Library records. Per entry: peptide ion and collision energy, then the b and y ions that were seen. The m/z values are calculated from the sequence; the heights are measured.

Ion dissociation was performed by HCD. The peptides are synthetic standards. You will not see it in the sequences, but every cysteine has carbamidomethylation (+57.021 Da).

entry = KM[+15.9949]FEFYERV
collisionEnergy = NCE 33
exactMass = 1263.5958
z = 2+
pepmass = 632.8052
mass/charge  Abund        Annotation
989.473      1.000        y7
713.362      0.370        y5
842.404      0.330        y6
1136.508     0.210        y8
566.293      0.140        y4
274.187      0.100        y2
276.138      0.070        b2
403.230      0.050        y3
423.206      0.020        b3
574.266      0.020        b8 2+
552.249      0.010        b4
699.317      0.010        b5

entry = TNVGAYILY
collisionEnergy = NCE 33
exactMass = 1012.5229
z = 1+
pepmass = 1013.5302
mass/charge  Abund        Annotation
606.288      1.000        b6
216.098      0.708        b2
443.225      0.671        b5
719.372      0.402        b7
295.165      0.317        y2
315.166      0.293        b3
372.188      0.244        b4
832.456      0.061        b8
182.081      0.037        y1
408.249      0.024        y3

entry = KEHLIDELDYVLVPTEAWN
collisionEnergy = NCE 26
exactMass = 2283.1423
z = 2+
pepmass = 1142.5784
mass/charge  Abund        Annotation
717.320      1.000        y6
1567.837     0.150        b13
784.422      0.130        b13 2+
816.389      0.120        y7
734.888      0.110        b12 2+
983.512      0.090        b17 2+
1355.684     0.090        b11
1076.552     0.080        b18 2+
319.140      0.070        y2
678.346      0.060        b11 2+
1256.616     0.060        b10
1468.768     0.060        b12
1093.552     0.050        b9
929.473      0.040        y8
621.372      0.030        b5
865.441      0.030        b7
947.993      0.030        b16 2+
978.525      0.030        b8
390.177      0.020        y3
519.220      0.020        y4
628.812      0.020        b10 2+
736.399      0.020        b6
1028.541     0.020        y9
508.288      0.010        b4

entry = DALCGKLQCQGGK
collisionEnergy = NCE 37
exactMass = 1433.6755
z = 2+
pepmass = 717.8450
mass/charge  Abund        Annotation
187.071      1.000        b2
975.504      0.640        y9
790.388      0.620        y7
261.156      0.560        y3
549.245      0.560        y5
204.134      0.540        y2
1135.535     0.470        y10
147.113      0.430        y1
300.155      0.420        b3
677.304      0.350        y6
918.483      0.250        y8
568.271      0.200        y10 2+

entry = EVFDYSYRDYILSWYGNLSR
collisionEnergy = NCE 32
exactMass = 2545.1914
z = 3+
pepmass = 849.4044
mass/charge  Abund        Annotation
709.363      1.000        y6
982.474      0.840        y8
546.299      0.820        y5
1159.547     0.630        y18 2+
895.442      0.430        y7
1095.558     0.400        y9
229.118      0.270        b2
1028.500     0.240        y16 2+
946.968      0.200        y15 2+
1086.013     0.180        y17 2+
1338.564     0.180        b10
175.119      0.130        y1
1451.648     0.120        b11
1175.500     0.100        b9
262.151      0.080        y2
448.225      0.070        y7 2+
489.278      0.070        y4
903.452      0.070        y14 2+
375.235      0.050        y3
669.786      0.050        b10 2+
1564.732     0.040        b12
588.254      0.030        b9 2+
1208.642     0.030        y10
355.185      0.020        y6 2+
376.187      0.020        b3
491.214      0.020        b4
821.920      0.020        y13 2+
1371.706     0.020        y11
1651.764     0.020        b13

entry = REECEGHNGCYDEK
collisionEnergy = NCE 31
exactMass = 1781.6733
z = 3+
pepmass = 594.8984
mass/charge  Abund        Annotation
754.270      1.000        b12 2+
276.155      0.350        y2
449.677      0.290        b7 2+
761.288      0.260        b6
506.699      0.250        b8 2+
885.341      0.230        y7
818.791      0.160        b13 2+
615.225      0.150        b10 2+
771.298      0.150        y6
147.113      0.130        y1
704.267      0.120        b5
535.209      0.110        b9 2+
540.214      0.090        y9 2+
696.756      0.080        b11 2+
898.347      0.040        b7
511.703      0.030        y8 2+

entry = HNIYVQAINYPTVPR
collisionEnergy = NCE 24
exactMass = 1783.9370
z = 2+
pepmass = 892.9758
mass/charge  Abund        Annotation
1158.627     1.000        y10
252.109      0.973        b2
1420.758     0.947        y12
569.341      0.720        y5
365.193      0.707        b3
1533.842     0.667        y13
272.172      0.626        y2
1257.695     0.586        y11
627.325      0.573        b5
959.531      0.493        y8
1030.568     0.493        y9
528.257      0.360        b4
846.447      0.360        y7
826.421      0.320        b7
1216.611     0.320        b10
732.404      0.307        y6
755.383      0.267        b6
1647.885     0.213        y14
939.505      0.200        b8
1513.780     0.160        b13
175.119      0.133        y1

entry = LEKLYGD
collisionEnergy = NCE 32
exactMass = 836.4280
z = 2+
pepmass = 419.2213
mass/charge  Abund        Annotation
371.229      1.000        b3
595.309      0.900        y5
724.351      0.840        y6
134.045      0.620        y1
354.130      0.450        y3
191.066      0.410        y2
243.134      0.190        b2
484.313      0.180        b4
467.214      0.150        y4
647.376      0.060        b5
704.398      0.020        b6

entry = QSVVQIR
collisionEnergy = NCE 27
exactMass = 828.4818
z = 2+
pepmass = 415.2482
mass/charge  Abund        Annotation
515.330      1.000        y4
416.262      0.990        y3
614.398      0.590        y5
288.203      0.290        y2
701.430      0.260        y6
175.119      0.210        y1
258.169      0.100        y4 2+
216.098      0.080        b2
307.703      0.040        y5 2+
315.166      0.030        b3
414.235      0.020        b4

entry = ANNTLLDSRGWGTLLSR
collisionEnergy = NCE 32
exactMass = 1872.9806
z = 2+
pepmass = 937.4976
mass/charge  Abund        Annotation
566.815      1.000        y10 2+
175.119      0.177        y1
889.489      0.118        y8
401.178      0.059        b4